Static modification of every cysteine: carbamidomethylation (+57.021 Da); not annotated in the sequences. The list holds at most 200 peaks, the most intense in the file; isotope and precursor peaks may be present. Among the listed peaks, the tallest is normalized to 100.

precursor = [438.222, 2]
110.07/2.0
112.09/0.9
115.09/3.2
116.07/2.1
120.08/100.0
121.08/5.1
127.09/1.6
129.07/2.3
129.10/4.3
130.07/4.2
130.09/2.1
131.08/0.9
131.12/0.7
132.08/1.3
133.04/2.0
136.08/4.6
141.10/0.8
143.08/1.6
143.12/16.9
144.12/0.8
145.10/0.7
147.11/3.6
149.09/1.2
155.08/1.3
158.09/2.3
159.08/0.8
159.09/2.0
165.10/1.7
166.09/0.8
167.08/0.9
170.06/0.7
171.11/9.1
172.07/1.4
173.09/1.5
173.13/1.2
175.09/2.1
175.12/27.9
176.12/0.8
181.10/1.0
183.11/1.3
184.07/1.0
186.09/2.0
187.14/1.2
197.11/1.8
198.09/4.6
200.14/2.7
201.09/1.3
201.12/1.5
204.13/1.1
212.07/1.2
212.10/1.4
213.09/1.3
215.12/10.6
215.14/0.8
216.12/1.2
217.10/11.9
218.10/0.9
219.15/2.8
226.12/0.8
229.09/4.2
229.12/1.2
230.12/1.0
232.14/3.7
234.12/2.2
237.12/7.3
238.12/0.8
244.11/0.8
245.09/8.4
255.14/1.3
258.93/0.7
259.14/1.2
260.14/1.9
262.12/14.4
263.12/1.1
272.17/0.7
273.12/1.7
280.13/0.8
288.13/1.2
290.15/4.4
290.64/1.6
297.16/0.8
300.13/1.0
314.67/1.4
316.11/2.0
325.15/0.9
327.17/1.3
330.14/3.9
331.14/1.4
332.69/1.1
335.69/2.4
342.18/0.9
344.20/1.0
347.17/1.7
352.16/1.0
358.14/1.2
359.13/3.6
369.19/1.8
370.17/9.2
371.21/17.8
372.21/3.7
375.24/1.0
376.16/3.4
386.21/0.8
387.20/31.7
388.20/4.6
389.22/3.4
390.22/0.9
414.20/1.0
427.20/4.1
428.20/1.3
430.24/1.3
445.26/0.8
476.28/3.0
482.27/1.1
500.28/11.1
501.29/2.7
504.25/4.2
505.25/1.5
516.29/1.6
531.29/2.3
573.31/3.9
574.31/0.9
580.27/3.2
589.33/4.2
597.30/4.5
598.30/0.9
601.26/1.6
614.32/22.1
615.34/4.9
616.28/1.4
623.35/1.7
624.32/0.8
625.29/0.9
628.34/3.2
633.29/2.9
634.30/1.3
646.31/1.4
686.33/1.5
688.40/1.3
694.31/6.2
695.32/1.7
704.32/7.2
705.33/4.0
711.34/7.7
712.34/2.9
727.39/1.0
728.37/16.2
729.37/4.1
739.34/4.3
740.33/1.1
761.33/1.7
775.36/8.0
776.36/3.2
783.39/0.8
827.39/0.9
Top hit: FNNLPDR
Certainty: near certain
Mods: none; Chemical formula: C38H58N12O12; Calculated mass: 874.4297 Da; Matched intensity: 50%; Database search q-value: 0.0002; Source protein: N-acetyllactosaminide beta-1,3-N-acetylglucosaminyltransferase 2 (B3GNT2, Q9NY97); Observed mass: 874.429 Da; Cleavage: one end was not made by the enzyme
What each peak is: 112.09 is R-NH3 immonium; 120.08 is F immonium; 121.08 is F immonium 13C; 158.09 is y1-NH3; 175.12 is y1; 176.12 is y1 13C; 213.09 is int. PD; 229.09 is int. NN; 234.12 is a2; 244.11 is b2-H2O; 245.09 is b2-NH3; 262.12 is b2; 263.12 is b2 13C; 273.12 is y2-NH3; 290.15 is y2; 342.18 is int. NNL; 359.13 is b3-NH3; 369.19 is y3-H2O; 370.17 is y3-NH3; 376.16 is b3; 387.20 is y3; 388.20 is y3 13C; 482.27 is y4-H2O; 500.28 is y4; 501.29 is y4 13C; 597.30 is y5-NH3; 598.30 is y5-NH3 13C; 614.32 is y5; 711.34 is y6-NH3; 712.34 is y6-NH3 13C; 728.37 is y6; 729.37 is y6 13C

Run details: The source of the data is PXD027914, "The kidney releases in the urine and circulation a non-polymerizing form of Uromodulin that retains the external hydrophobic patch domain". The sample derives from Homo sapiens. Experimental condition: material: urine; method: Orbitrap Exploris 480, FAIMS 3 compensation voltages, 180 min gradient. The peptides come from proteins digested with trypsin. Precursors were fragmented using HCD.